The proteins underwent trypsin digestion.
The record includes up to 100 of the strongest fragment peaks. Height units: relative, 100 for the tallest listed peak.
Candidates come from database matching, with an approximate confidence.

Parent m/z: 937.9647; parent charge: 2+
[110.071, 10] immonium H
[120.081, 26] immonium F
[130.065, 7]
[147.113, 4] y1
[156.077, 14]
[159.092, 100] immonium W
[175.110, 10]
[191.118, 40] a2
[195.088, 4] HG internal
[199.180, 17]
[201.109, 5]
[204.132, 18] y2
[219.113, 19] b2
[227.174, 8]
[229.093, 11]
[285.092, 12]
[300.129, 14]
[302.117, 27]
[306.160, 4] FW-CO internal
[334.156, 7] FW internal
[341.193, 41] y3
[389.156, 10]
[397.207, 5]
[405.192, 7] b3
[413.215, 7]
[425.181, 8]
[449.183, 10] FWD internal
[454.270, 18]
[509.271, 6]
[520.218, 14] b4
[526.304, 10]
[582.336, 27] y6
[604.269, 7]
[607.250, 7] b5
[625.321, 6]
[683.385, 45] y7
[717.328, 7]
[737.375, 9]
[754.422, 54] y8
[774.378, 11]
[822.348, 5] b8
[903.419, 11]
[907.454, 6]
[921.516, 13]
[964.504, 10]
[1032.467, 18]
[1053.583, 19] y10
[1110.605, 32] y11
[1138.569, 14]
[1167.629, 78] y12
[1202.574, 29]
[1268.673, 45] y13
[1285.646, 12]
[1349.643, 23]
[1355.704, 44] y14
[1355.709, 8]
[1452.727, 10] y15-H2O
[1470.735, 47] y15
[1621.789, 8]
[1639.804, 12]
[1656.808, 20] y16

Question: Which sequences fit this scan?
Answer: AFWDSTGGLWATGALHGK
Estimated confidence: very strong, 99%

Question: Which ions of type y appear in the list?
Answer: y1, y2, y3, y6, y7, y8, y10, y11, y12, y13, y14, y15 and y16.

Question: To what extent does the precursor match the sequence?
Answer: From the calculated m/z, 937.9628, an error of +2.0 ppm follows.

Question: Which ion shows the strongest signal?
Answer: That peak, m/z 159.092, is immonium W: the immonium ion of tryptophan.

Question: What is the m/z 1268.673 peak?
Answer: Identity of m/z 1268.673: y13 - the last 13 residues (TGGLWATGALHGK), charge 1+.